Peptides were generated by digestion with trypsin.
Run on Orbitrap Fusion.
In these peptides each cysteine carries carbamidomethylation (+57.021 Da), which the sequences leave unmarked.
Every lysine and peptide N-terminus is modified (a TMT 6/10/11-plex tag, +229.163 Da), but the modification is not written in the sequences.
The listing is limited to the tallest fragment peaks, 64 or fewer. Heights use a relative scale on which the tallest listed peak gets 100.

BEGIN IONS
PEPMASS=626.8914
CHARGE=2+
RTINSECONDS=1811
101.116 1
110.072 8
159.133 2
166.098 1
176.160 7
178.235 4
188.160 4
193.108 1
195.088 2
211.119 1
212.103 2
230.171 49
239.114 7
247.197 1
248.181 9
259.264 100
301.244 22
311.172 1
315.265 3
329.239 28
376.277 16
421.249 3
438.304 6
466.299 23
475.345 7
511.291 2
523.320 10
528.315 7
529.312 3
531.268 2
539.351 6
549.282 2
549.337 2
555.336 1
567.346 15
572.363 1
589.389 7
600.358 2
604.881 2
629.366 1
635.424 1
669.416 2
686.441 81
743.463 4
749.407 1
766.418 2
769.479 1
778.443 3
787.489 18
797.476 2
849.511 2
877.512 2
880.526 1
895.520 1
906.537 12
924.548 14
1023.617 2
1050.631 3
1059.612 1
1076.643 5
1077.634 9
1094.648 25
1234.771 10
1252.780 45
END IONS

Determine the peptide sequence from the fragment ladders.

From precursor m/z 626.8914 and charge 2+, the neutral mass comes to 1251.768 Da.

y series, C-terminal end first, starting from the mass of water plus a proton (19.018):
y1 376.277: +357.259 = K(+229.16)
y2 475.345: +99.068 = V
y3 589.389: +114.044 = N
y4 686.441: +97.052 = P
y5 787.489: +101.048 = T
y6 924.548: +137.059 = H
Delta mass, final y ion to intact peptide (MH+): 328.23 = V with the terminal +229.16

b ladder (N-terminus first), start = proton (1.007):
b1 329.239: +328.232 = V with the terminal +229.16
b2 466.299: +137.060 = H
b3 567.346: +101.047 = T
b5 778.443: +211.097 = maybe N + P; order not shown
b6 877.512: +99.069 = V
What is left from the last b ion to MH+ less water: 357.25 = K(+229.16)

The matching peptide is VHTPNVK; 1251.771 Da is its calculated mass.

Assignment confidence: 0.99
Explained peaks: y4 at 686.441, intact tag at 230.171, parent at 1252.780, b1 at 329.239, b2 at 466.299, a1 at 301.244, y5 at 787.489, y1 at 376.277, b3 at 567.346, y6 at 924.548, y6-H2O at 906.537, imm H at 110.072, y2 at 475.345, y3 at 589.389, int(HT) at 239.114, a2 at 438.304, a3 at 539.351, b5 at 778.443, b3-H2O at 549.337, b6 at 877.512, int(PN) at 212.103, y4-NH3 at 669.416, a6 at 849.511, y3-NH3 at 572.363, y5-H2O at 769.479, int(HT-CO) at 211.119, int(PNV) at 311.172